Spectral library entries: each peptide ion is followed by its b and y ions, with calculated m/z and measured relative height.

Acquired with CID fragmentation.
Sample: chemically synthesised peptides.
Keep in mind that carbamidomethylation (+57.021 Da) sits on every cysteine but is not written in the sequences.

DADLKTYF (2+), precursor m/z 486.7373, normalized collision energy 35
[166.086, 49] = y1
[187.071, 32] = b2
[302.098, 36] = b3
[322.666, 1] = b6^2+
[329.150, 9] = y2
[393.705, 5] = y6^2+
[404.198, 18] = b7^2+
[415.182, 28] = b4
[429.224, 2] = y7^2+
[430.197, 9] = y3
[543.277, 5] = b5
[558.292, 47] = y4
[644.325, 8] = b6
[671.376, 38] = y5
[786.403, 100] = y6
[807.388, 98] = b7

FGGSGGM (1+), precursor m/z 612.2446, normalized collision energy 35
[205.097, 10] = b2
[207.080, 10] = y2
[262.119, 10] = b3
[264.101, 16] = y3
[349.151, 71] = b4
[351.133, 42] = y4
[406.172, 71] = b5
[408.155, 100] = y5
[463.194, 94] = b6
[465.176, 52] = y6

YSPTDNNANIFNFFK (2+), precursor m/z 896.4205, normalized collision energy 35
[294.181, 1] = y2
[441.250, 2] = y3
[555.293, 4] = y4
[564.230, 1] = b5
[702.361, 9] = y5
[771.373, 100] = y13^2+
[815.445, 7] = y6
[863.353, 2] = b8
[929.488, 5] = y7
[1000.525, 3] = y8
[1090.480, 2] = b10
[1114.568, 3] = y9
[1228.611, 5] = y10
[1343.638, 2] = y11

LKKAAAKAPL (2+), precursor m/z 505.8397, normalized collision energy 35
[229.155, 71] = y2
[242.186, 33] = b2
[250.166, 1] = y5^2+
[256.681, 3] = b5^2+
[300.192, 21] = y3
[356.247, 27] = b7^2+
[370.281, 14] = b3
[385.250, 57] = y8^2+
[391.766, 8] = b8^2+
[428.287, 22] = y4
[440.292, 29] = b9^2+
[441.318, 21] = b4
[449.298, 35] = y9^2+
[499.324, 14] = y5
[512.355, 7] = b5
[570.361, 23] = y6
[583.393, 15] = b6
[641.398, 56] = y7
[711.488, 38] = b7
[769.493, 100] = y8
[782.525, 80] = b8
[897.588, 2] = y9

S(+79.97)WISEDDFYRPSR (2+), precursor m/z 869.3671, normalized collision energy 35
[354.085, 2] = b2
[359.204, 12] = y3
[413.222, 15] = y6^2+
[467.169, 8] = b3
[470.735, 20] = y7^2+
[515.305, 4] = y4
[528.249, 7] = y8^2+
[554.201, 3] = b4
[592.770, 3] = y9^2+
[636.286, 52] = y10^2+
[678.368, 5] = y5
[690.269, 5] = b10^2+
[692.828, 50] = y11^2+
[738.795, 5] = b11^2+
[782.311, 3] = b12^2+
[785.868, 100] = y12^2+
[798.271, 5] = b6
[825.437, 41] = y6
[913.298, 3] = b7
[940.464, 21] = y7
[1055.490, 4] = y8
[1184.533, 3] = y9
[1271.565, 1] = y10
[1379.530, 6] = b10
[1563.615, 1] = b12

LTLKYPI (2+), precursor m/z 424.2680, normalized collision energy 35
[132.102, 4] = y1
[215.139, 37] = b2
[229.155, 12] = y2
[310.194, 10] = b5^2+
[317.202, 2] = y5^2+
[328.223, 11] = b3
[358.721, 39] = b6^2+
[367.726, 21] = y6^2+
[392.218, 16] = y3
[456.318, 3] = b4
[520.313, 11] = y4
[619.381, 10] = b5
[633.397, 100] = y5
[716.434, 8] = b6
[734.445, 11] = y6

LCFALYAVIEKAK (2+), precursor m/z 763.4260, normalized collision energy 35
[218.150, 1] = y2
[274.122, 14] = b2
[344.224, 3] = y6^2+
[346.245, 15] = y3
[379.742, 5] = y7^2+
[421.190, 14] = b3
[461.274, 3] = y8^2+
[475.287, 18] = y4
[492.228, 19] = b4
[517.816, 6] = y9^2+
[553.334, 6] = y10^2+
[588.372, 28] = y5
[605.312, 19] = b5
[626.869, 45] = y11^2+
[654.855, 6] = b11^2+
[687.440, 29] = y6
[690.373, 12] = b12^2+
[706.884, 45] = y12^2+
[758.477, 8] = y7
[768.375, 5] = b6
[839.412, 13] = b7
[921.540, 100] = y8
[938.480, 15] = b8
[1034.625, 50] = y9
[1051.564, 12] = b9
[1105.662, 40] = y10
[1180.607, 8] = b10
[1252.730, 62] = y11
[1308.702, 1] = b11
[1379.739, 13] = b12